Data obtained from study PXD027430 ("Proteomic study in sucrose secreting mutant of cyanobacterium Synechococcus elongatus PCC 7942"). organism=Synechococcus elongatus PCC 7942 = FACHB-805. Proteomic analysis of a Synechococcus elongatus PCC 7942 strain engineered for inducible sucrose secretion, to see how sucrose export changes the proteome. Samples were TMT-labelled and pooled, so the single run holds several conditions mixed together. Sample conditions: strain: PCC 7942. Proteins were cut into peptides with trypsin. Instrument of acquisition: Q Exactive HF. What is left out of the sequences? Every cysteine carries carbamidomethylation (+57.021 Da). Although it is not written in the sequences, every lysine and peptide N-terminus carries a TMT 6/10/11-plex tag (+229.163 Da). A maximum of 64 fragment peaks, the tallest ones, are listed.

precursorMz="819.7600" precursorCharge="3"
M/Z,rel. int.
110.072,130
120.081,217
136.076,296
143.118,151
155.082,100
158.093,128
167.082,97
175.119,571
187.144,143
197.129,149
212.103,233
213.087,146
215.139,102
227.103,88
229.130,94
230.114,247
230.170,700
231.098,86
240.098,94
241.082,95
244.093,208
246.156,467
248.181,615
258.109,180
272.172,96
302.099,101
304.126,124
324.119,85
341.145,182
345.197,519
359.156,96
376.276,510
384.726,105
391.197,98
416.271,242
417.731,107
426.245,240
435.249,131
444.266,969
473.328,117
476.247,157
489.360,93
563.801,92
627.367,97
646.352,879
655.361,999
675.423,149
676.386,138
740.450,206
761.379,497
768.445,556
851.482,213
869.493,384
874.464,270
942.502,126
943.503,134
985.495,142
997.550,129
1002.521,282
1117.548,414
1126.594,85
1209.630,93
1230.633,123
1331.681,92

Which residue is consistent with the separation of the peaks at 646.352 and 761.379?
Observed 115.027, residue mass 115.027, matched to aspartate (D).

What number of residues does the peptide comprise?
It has 20 residues.

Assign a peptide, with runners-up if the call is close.
1. DVPNLTQETIDQIDGLTEAR (confidence 0.99)

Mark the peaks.
b4 655.361
b2 444.266
y6 646.352
whole tag 230.170
y1 175.119
b5 768.445
b1 345.197
y7 761.379
y2 246.156
y10 1117.548
b6 869.493
y9 1002.521
y8 874.464
y4-NH3++ 230.114
a2 416.271
internal PN 212.103
b6-H2O 851.482
internal DQ 244.093
a5 740.450
internal TQE-H2O 341.145
internal QE 258.109
y4 476.247
internal VP 197.129
internal ET-H2O 213.087
internal LT-CO 187.144
y9-NH3 985.495
b7 997.550
y1-NH3 158.093
y11 1230.633
internal LT 215.139
a4 627.367
internal TQE 359.156
internal QE-H2O 240.098
y2-NH3 229.130
b9-H2O 1209.630
y12 1331.681
internal ET 231.098
b8 1126.594

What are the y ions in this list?
y1, y2, y4, y6, y7, y8, y9, y10, y11 and y12.

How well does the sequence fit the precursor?
Using the theoretical m/z of 819.7605, one obtains an error of -0.6 ppm.